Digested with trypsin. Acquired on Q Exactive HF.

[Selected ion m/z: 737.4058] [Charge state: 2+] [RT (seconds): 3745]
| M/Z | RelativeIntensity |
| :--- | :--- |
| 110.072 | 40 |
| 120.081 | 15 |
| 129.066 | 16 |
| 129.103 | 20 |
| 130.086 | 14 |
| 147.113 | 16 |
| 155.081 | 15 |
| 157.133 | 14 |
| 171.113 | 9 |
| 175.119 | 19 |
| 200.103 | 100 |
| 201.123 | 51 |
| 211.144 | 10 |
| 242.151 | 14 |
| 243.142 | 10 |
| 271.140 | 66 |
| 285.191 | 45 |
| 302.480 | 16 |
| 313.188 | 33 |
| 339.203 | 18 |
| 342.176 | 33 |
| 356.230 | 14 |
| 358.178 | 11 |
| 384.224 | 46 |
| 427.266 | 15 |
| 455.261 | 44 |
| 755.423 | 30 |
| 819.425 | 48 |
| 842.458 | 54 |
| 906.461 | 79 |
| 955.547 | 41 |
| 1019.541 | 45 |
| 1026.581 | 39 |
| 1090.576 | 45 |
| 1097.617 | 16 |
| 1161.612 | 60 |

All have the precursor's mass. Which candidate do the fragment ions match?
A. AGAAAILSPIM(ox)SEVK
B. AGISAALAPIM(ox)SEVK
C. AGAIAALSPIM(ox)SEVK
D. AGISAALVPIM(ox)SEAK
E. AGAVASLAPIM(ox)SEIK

Candidate C.

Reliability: 99%
Explained peaks:
b2	129.066
y1-H2O	129.103
y1-NH3	130.086
y1	147.113
b3	200.103
internal LS	201.123
internal PI	211.144
internal GAI	242.151
a4	285.191
b4	313.188
a5	356.230
internal PIM(ox)	358.178
b5	384.224
a6	427.266
b6	455.261
y7	819.425
y8-CH4SO	842.458
y8	906.461
y9-CH4SO	955.547
y9	1019.541
y10-CH4SO	1026.581
y10	1090.576
y11-CH4SO	1097.617
y11	1161.612